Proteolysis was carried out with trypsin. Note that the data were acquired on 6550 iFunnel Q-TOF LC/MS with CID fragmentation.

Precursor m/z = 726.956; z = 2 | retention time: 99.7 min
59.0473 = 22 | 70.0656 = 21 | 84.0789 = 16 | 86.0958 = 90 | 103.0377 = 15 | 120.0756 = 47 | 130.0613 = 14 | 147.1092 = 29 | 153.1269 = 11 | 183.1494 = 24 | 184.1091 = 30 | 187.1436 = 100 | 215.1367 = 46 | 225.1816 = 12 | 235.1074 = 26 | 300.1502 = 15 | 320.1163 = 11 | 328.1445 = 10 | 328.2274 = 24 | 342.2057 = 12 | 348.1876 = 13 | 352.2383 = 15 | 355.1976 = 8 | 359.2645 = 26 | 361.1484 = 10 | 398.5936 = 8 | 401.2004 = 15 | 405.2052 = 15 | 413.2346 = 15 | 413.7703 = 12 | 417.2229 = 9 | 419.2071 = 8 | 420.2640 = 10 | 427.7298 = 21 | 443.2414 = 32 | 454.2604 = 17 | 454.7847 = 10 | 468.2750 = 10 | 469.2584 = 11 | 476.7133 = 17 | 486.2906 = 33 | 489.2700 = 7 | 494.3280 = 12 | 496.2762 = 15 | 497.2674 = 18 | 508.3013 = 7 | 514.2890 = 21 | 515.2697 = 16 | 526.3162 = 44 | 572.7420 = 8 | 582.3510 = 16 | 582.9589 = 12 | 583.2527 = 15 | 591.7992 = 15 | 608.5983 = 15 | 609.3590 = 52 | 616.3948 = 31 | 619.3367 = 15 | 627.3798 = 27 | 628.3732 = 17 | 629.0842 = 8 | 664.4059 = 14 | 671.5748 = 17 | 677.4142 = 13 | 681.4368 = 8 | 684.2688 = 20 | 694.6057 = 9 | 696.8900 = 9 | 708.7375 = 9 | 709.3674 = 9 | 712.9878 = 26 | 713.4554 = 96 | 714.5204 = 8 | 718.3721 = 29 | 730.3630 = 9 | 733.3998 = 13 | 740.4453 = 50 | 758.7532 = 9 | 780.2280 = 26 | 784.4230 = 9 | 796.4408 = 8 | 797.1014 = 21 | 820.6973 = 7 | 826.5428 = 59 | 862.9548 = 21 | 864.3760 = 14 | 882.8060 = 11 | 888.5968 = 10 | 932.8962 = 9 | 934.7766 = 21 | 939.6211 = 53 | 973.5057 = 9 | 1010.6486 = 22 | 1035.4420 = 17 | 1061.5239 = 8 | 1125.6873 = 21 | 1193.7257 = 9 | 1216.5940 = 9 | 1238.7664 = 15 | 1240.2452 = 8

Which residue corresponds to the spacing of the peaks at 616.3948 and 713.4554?
For a gap of 97.0606, the match is proline (P), with residue mass 97.0528.

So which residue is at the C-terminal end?
Lysine (K).

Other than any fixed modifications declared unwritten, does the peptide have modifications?
The answer is no.

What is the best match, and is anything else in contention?
TLLDALIPASVVLK, probability 99%

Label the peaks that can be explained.
y3	359.2645
y6	616.3948
y7	713.4554
y8	826.5428
y8²⁺	413.7703
y9	939.6211
y10	1010.6486
y11	1125.6873
y12	1238.7664
b2	215.1367
b3	328.2274
b4	443.2414
b5	514.2890
b6	627.3798
b7	740.4453
b12	1193.7257
b5-H2O	496.2762
b6-H2O	609.3590
a2	187.1436
a5	486.2906
int(PASV)	355.1976
immonium P	70.0656
immonium L/I	86.0958